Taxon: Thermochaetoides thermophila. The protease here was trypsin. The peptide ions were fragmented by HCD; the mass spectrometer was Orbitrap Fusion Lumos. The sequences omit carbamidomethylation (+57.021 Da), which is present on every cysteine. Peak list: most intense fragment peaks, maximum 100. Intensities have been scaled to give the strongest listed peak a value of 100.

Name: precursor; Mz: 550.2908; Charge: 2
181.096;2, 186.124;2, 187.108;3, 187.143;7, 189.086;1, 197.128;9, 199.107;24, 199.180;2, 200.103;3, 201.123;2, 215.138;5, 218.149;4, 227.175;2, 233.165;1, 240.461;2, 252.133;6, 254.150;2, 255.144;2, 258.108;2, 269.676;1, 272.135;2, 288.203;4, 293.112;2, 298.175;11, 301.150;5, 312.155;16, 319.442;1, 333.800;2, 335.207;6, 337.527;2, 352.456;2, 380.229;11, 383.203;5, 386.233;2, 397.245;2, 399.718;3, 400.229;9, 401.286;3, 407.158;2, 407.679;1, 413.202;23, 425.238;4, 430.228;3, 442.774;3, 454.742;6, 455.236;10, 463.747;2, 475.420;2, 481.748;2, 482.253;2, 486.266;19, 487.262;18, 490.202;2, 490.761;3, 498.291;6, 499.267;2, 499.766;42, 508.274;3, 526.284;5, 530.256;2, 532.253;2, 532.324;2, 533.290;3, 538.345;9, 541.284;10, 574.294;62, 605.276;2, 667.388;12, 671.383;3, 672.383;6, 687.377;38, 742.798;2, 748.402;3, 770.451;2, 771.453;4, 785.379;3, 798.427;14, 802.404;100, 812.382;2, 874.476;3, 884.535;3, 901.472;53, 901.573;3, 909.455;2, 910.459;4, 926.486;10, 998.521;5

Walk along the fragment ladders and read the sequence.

For the precursor at m/z 550.2908 in charge state 2+, the neutral mass is 1098.567 Da.

y series read C-terminus first; origin at water plus a proton (19.018):
y 400.229: +381.211 = a gap (residues unknown)
y 487.262: +87.033 = S
y 574.294: +87.032 = S
y 687.377: +113.083 = L/I
y 802.404: +115.027 = D
y 901.472: +99.068 = V
y 998.521: +97.049 = P
From the final y ion to the whole peptide (MH+): 101.05 = T

The b-ion series, read from the N-terminus, with a start of 1.007 (one proton):
b2 199.107: +198.100 = perhaps P + T (order unknown)
b3 298.175: +99.068 = V
b4 413.202: +115.027 = D
b5 526.284: +113.082 = L/I

These steps get as far as TPVDLSS[381.211 Da], leaving the gaps open. L is written for L/I.

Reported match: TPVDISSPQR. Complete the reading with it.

PQR accounts for the 381.211 gap (calc. 381.212).
Total: 1098.567 Da calculated, 1098.567 Da from the precursor.

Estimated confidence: 99%
Ion assignments:
ion	m/z
y3	400.229
y4	487.262
y5	574.294
y6	687.377
y7	802.404
y8	901.472
y9	998.521
y9 2+	499.766
b2	199.107
b3	298.175
b4	413.202
b5	526.284
y3-NH3	383.203
y7-NH3	785.379
y9-H2O 2+	490.761
b2-H2O	181.096
b5-H2O	508.274
a5	498.291
p-H2O 2+	541.284
int(PV)	197.128
int(IS)	201.123
int(PVD)	312.155
int(PVDI)	425.238